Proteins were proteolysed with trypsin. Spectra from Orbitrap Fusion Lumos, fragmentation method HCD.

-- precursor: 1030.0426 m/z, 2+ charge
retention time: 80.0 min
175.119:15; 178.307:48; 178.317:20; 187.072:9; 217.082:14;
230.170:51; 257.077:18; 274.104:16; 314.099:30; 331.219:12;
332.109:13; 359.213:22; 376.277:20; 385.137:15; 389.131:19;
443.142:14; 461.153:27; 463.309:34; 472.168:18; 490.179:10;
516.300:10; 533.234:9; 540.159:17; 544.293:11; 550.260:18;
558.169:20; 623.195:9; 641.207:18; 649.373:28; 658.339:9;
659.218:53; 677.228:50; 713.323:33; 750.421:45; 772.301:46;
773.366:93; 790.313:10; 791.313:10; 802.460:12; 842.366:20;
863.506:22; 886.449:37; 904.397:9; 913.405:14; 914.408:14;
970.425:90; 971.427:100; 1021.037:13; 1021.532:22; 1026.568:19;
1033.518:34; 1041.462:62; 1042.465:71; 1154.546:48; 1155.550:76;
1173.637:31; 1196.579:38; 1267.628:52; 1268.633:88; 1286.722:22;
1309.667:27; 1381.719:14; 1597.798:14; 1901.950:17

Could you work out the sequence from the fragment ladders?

With m/z 1030.0426 and charge 2+, the precursor has a neutral mass of 2058.071 Da.

Starting from water plus a proton (19.018), the y series reads from the C-terminus:
y1 376.277: +357.259 = K(+229.16)
y2 463.309: +87.032 = S
y 649.373: +186.064 = tentatively W, or A + D, or E + G, order unknown
y 750.421: +101.048 = T
y 863.506: +113.085 = L/I
y 1026.568: +163.062 = Y
y 1173.637: +147.069 = F
y 1286.722: +113.085 = L/I
What is left from the last y ion to MH+: 772.36 = a gap, left open

b ions read from the N-terminal end; the starting point is a proton (1.007):
b1 359.213: +358.206 = E with the terminal +229.16
b3 544.293: +185.080 = tentatively A + N, or G + Q, order unknown
b4 658.339: +114.046 = N
b5 773.366: +115.027 = D
b6 886.449: +113.083 = L/I
b7 1033.518: +147.069 = F
b8 1196.579: +163.061 = Y
b9 1309.667: +113.088 = L/I

These singly charged ions give only part of the sequence: (+229.16)-E<gap 185.080>NDLFYLT<gap 186.064>SK(+229.16). Read L as L or I.

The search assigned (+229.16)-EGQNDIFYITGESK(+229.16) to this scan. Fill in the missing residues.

185.080 Da is GQ, whose residues add up to 185.080.
186.064 Da is GE, whose residues add up to 186.064.
The whole peptide comes to 2058.068 Da, against 2058.071 measured.

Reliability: very high
Annotation: y1 = 376.277, y2 = 463.309, y4 = 649.373, y5 = 750.421, y6 = 863.506, y7 = 1026.568, y8 = 1173.637, y9 = 1286.722, b1 = 359.213, b3 = 544.293, b4 = 658.339, b5 = 773.366, b6 = 886.449, b7 = 1033.518, b8 = 1196.579, b9 = 1309.667, a1 = 331.219, a3 = 516.300, parent-H2O^2 = 1021.037, parent-NH3^2 = 1021.532, internal GES = 274.104, whole tag = 230.170